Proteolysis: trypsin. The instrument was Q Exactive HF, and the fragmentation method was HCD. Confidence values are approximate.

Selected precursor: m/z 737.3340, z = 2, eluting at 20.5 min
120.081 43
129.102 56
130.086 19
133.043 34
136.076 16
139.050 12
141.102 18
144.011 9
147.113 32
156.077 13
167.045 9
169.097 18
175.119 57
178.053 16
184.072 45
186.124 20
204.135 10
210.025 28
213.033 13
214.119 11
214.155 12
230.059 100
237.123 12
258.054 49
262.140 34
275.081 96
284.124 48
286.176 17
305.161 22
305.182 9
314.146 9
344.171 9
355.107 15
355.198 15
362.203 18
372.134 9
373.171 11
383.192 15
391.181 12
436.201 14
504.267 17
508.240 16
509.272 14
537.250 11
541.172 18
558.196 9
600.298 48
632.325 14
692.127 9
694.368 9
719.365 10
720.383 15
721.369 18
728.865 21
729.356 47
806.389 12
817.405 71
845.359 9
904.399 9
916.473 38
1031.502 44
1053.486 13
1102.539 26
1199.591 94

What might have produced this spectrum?
C[+57.0215]NPADVGQQLEDK (0.99)

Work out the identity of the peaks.
  275.081 b2
  1199.591 y11
  817.405 y7
  129.102 y1-H2O
  258.054 b2-NH3
  600.298 y11²⁺
  284.124 int. PAD
  1031.502 y9
  916.473 y8
  262.140 y2
  133.043 a1
  147.113 y1
  1102.539 y10
  130.086 y1-NH3
  169.097 int. PA
  541.172 b5-NH3
  141.102 int. PA-CO
  504.267 y4
  355.107 b3-NH3
  383.192 int. PADV
  632.325 y5
  391.181 y3
  373.171 y3-H2O
  314.146 int. GQQ
  372.134 b3
  558.196 b5

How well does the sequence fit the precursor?
m/z calculated: 737.3356. Resulting error: -2.1 ppm.

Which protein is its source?
Inactive protein-arginine deiminase type-6 (PADI6, Q6TGC4), residues 163 to 175.